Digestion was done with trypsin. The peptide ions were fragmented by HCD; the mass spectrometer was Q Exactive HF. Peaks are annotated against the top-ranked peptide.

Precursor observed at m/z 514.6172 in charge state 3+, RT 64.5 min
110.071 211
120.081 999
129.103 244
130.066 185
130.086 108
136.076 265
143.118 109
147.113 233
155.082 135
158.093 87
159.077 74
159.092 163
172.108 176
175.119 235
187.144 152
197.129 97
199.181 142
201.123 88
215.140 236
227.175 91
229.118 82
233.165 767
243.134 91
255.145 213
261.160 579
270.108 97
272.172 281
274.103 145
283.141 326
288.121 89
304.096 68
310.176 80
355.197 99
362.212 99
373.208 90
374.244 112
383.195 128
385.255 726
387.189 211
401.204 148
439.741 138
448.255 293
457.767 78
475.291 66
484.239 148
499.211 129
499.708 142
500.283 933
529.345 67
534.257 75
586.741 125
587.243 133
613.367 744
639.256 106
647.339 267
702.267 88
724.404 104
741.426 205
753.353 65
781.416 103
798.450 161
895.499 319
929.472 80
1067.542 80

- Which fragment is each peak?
  y1 (175.119), y2 (272.172), y3 (385.255), y4 (500.283), y5 (613.367), y6 (741.426), y7 (798.450), y8 (895.499), y8++ (448.255), y10 (1067.542), b2 (261.160), b3 (374.244), b4 (475.291), b6 (647.339), b9 (929.472), y1-NH3 (158.093), y2-NH3 (255.145), y6-NH3 (724.404), y6-H2O++ (362.212), y7-NH3 (781.416), y8-NH3++ (439.741), a2 (233.165), int. PG (155.082), int. TG (159.077), int. IT-CO (187.144), int. IT-H2O (197.129), int. LI-CO (199.181), int. ID-CO (201.123), int. IT (215.140), int. LI (227.175), int. ID (229.118), int. GDP (270.108), int. TGD (274.103), int. PGQ (283.141), int. ITGD (387.189), Imm-F (120.081)

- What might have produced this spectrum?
  FLITGDPGQIDLPR
ID confidence: probable, 85%
Alternatives: FLLTGDPGQIDLPR (unlikely, 15%)
Leucine and isoleucine cannot be told apart here.

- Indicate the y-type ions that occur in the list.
  y1, y2, y3, y4, y5, y6, y7, y8 and y10.